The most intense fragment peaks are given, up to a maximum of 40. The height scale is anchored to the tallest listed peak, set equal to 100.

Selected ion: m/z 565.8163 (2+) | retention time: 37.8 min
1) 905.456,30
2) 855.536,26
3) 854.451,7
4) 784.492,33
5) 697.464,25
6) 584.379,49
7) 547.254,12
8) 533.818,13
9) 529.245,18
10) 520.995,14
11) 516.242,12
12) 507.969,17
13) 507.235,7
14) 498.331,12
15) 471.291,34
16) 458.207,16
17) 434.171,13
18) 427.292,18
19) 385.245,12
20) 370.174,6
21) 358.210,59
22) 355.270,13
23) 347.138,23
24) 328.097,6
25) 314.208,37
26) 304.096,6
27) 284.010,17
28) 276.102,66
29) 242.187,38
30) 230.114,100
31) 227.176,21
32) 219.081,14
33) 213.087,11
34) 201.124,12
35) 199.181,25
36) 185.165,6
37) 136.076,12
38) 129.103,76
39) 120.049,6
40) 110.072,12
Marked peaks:
230.114,y2
276.102,b3
358.210,y3
584.379,y5
242.187,internal-LK
314.208,internal-SII
471.291,y4
784.492,y7
855.536,y8
697.464,y6
199.181,internal-II-CO
347.138,b4
227.176,internal-II
427.292,internal-SIIL
529.245,b6-H2O
219.081,internal-M[Oxidation]A
533.818,precursor-CH4SO^2+
434.171,b5
355.270,internal-ILK
201.124,internal-SI
385.245,internal-ASII
547.254,b6
213.087,y2-NH3
370.174,b5-CH4SO
Hits:
1. AGM[Oxidation]ASIILKPN - 0.99
Modifications: oxidation on M3 | Elemental formula: C49H87N13O15S | Bonds covered: 7 of 10 | Measured neutral mass: 1129.618 Da

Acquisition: Sampled organism(s): Homo sapiens. Fragmentation used: HCD.